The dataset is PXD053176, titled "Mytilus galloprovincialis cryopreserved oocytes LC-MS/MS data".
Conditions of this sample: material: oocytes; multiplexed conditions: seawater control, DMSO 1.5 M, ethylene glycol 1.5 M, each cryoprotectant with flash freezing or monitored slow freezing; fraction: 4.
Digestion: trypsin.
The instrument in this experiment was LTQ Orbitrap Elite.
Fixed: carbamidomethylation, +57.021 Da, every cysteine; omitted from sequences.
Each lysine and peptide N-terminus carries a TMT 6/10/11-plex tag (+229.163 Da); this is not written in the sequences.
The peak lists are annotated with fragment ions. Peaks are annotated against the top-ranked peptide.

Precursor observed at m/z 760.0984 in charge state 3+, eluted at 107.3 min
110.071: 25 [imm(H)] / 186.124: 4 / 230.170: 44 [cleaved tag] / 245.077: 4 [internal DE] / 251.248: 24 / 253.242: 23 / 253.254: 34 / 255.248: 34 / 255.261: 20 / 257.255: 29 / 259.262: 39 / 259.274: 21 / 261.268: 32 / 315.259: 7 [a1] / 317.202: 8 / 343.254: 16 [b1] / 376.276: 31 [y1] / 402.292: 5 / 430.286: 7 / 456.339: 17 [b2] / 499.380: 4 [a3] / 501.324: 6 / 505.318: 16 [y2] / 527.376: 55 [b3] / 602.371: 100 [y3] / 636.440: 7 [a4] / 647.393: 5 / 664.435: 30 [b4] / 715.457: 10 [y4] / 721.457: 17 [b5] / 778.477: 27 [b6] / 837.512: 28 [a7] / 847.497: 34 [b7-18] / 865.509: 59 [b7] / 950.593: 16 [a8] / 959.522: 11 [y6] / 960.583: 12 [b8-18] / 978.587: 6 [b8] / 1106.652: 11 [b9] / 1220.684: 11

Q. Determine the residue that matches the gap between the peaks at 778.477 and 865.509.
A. With a residue mass of 87.032, serine (S) matches the gap of 87.032.

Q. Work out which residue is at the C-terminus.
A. Lysine (K).

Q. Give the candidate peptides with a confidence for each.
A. IIAHGGSIQNVDEIPEK
Confidence: high, 99%

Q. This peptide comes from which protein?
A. Ribonucleoside-diphosphate reductase subunit M1 (MGAL_10B016228, A0A8B6FGC7), residues 297 to 313.

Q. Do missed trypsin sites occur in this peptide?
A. No.

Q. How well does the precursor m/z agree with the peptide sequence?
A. With a calculated m/z of 760.0984, the error comes to 0.0 ppm.

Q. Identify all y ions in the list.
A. y1, y2, y3, y4 and y6.